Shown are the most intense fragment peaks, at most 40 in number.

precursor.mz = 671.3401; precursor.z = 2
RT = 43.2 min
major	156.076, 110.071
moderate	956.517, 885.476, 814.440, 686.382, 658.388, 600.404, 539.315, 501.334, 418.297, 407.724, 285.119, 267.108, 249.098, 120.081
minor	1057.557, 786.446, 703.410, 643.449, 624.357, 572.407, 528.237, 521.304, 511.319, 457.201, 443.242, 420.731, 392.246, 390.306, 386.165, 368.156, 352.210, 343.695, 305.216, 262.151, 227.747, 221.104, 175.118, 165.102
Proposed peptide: [+304.2071]-SFFQAATEH - 99%
PTMs: a TMTpro tag on the N-terminus; Molecular formula: C55[13C]7H89N13[15N]2O18; Precursor mass error: -2.2 ppm; Matched intensity: 76%; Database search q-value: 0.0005; From protein: Epiplakin (EPPK1, P58107); Peptide ends: one end was not made by the enzyme; Residues whose order the peaks leave open: none
Peak labels: immonium H (110.07), immonium F (120.08), y1 (156.08), y2-H2O (267.11), y2 (285.12), whole tag (305.22), y3-H2O (368.16), y3 (386.17), b1 (392.25), y4 (457.20), a2 (511.32), b2-H2O (521.30), y5 (528.24), b2 (539.32), a3 (658.39), b3 (686.38), a4 (786.45), b4 (814.44), b5 (885.48), b6 (956.52), b7 (1057.56)

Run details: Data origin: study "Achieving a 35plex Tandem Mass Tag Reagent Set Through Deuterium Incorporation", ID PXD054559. The sample analysed here came from Homo sapiens. Sample details: material: cells. Protease used: trypsin. The spectra were recorded with HCD fragmentation.